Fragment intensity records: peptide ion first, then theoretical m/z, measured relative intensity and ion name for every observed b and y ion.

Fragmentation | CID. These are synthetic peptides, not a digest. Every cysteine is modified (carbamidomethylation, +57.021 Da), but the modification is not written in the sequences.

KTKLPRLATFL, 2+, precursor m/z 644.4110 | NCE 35
230.150	6	b2
279.170	3	y2
358.245	3	b3
380.218	2	y3
409.250	2	y7++
419.287	1	b7++
451.255	1	y4
465.792	1	y8++
471.329	6	b4
505.329	10	b9++
529.840	20	y9++
568.382	1	b5
578.864	100	b10++
580.364	30	y10++
720.440	2	y6
724.483	2	b6
817.493	72	y7
837.567	2	b7
908.604	5	b8
930.577	27	y8
1009.652	4	b9
1058.672	18	y9
1156.720	3	b10
1159.720	32	y10

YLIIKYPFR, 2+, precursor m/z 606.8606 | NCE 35
175.119	1	y1
277.155	55	b2
322.187	1	y2
355.703	7	y5++
390.239	54	b3
412.245	6	y6++
419.240	26	y3
468.787	55	y7++
503.323	13	b4
525.329	12	y8++
582.303	100	y4
631.418	5	b5
710.398	81	y5
794.481	12	b6
823.482	74	y6
891.534	1	b7
936.567	30	y7
1038.602	4	b8
1049.651	1	y8

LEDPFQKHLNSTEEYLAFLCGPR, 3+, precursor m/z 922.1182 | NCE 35
272.172	2	y2
329.193	8	y3
358.161	7	b3
375.192	2	y6++
455.214	2	b4
467.252	1	y8++
489.224	23	y4
498.251	3	b8++
602.282	34	b5
602.308	34	y5
611.814	6	b10++
613.305	3	y10++
655.330	5	b11++
705.854	6	b12++
728.350	8	y12++
730.341	13	b6
749.376	64	y6
770.376	21	b13++
820.413	100	y7
828.888	4	y14++
834.897	35	b14++
858.436	23	b7
885.430	49	y15++
933.497	35	y8
953.959	6	y16++
972.971	63	b16++
995.495	3	b8
1008.489	62	b17++
1082.023	39	b18++
1082.036	39	y18++
1096.561	23	y9
1108.579	6	b9
1138.565	35	b19++
1155.570	3	y19++
1218.581	26	b20++
1222.621	3	b10
1225.603	16	y10
1247.091	7	b21++
1261.610	10	y21++
1295.618	4	b22++
1309.654	2	b11
1354.646	8	y11
1410.701	3	b12
1455.694	2	y12
1539.744	3	b13
1542.726	6	y13
1656.769	3	y14
1668.786	1	b14
1831.850	1	b15
1906.912	1	y16
1944.934	1	b16

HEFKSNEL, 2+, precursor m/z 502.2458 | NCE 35
261.145	3	y2
267.109	59	b2
315.156	1	b5++
369.195	1	y6++
372.177	7	b6++
375.187	3	y3
414.177	25	b3
436.698	62	b7++
462.219	7	y4
542.272	8	b4
590.314	12	y5
629.304	3	b5
737.383	100	y6
743.347	12	b6
866.425	44	y7
872.390	4	b7